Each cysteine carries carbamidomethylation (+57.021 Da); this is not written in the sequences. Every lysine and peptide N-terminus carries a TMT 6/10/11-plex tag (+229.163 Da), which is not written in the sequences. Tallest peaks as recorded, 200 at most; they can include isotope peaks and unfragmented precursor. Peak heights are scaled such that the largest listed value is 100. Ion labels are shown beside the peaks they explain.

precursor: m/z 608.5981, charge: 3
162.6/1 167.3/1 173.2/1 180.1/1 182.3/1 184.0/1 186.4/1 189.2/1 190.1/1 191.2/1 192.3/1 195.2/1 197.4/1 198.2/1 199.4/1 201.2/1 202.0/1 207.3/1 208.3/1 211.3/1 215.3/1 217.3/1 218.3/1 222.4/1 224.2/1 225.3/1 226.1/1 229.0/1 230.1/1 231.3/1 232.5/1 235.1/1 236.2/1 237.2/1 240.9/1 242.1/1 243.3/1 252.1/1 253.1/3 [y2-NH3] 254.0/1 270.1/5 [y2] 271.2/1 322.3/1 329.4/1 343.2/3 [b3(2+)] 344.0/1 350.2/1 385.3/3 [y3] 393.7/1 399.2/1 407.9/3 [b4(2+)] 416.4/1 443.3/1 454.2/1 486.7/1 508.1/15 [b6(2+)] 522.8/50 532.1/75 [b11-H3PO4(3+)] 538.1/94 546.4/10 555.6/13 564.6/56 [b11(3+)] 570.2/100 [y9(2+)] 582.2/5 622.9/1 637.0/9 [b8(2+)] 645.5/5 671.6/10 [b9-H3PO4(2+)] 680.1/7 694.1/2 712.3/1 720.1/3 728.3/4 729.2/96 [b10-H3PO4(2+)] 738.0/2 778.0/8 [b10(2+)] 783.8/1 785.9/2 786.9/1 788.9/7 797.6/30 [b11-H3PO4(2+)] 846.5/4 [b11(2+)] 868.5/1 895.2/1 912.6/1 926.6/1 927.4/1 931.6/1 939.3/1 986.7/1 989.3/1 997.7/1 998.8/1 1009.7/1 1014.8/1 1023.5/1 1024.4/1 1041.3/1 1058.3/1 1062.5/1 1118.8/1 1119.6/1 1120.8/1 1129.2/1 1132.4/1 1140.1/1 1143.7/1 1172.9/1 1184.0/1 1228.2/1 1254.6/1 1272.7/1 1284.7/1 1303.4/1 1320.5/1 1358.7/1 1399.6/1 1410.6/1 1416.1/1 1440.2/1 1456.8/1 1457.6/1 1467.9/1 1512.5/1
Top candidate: WLREAEEES(+79.97)DHN
How sure: 99%
Other possibilities: none close
Mods: phosphorylation on S9
Chemical formula: C71[13C]4H112N20[15N]O30P
Monoisotopic mass: 1822.7726 Da
Precursor mass error: -0.1 ppm
Backbone bonds with an ion: 7 of 11
Species: Homo sapiens
Precursor neutral mass: 1822.772 Da
Stretches of unproven order: W1-R3, A5-E6

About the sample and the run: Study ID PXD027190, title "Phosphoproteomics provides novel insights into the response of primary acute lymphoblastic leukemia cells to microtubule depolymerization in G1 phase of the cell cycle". Biological source: Homo sapiens. The study asks which protein expression and phosphorylation changes follow microtubule depolymerization by vincristine in G1-phase primary acute lymphoblastic leukemia cells. Elutriated G1 cells were treated with vehicle or vincristine for 12 h, with or without palbociclib pretreatment to block death induction, in biological triplicate and measured by TMT-multiplexed phosphoproteomics and total proteomics. Conditions of this sample: strain: ALL-5 primary acute lymphoblastic leukemia cells; material: cells (G1 phase, elutriated); health: acute lymphoblastic leukemia; medium: Iscove's Modified Dulbecco's Medium with supplements; extract: phosphopeptide enriched (TiO2 and Fe-NTA). Peptides were produced with trypsin as the protease. MS/MS acquired on Orbitrap Fusion Lumos. Fragment tolerance: 0.5 m/z.